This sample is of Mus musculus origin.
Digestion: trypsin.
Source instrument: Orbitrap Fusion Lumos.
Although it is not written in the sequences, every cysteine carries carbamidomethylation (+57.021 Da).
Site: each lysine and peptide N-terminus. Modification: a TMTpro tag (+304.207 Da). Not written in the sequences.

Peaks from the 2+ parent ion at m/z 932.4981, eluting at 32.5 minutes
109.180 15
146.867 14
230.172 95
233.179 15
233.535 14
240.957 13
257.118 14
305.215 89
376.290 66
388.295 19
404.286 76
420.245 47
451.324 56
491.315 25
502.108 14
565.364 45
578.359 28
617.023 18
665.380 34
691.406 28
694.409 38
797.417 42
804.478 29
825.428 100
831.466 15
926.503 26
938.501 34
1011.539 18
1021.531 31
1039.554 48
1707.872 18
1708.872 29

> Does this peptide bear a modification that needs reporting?
None.

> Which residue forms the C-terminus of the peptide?
Residue: lysine (K).

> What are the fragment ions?
whole tag 305.215 | a1 376.290 | b1 404.286 | y1 451.324 | b2 491.315 | y2 565.364 | b3 578.359 | b4 665.380 | y3 694.409 | a5 797.417 | b5 825.428 | y5 926.503 | b6 938.501 | b7-H2O 1021.531 | b7 1039.554

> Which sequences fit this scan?
1. VSSSCLTMENK, almost certain, 99%

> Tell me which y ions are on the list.
y1, y2, y3 and y5.

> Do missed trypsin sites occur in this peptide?
Count: 0.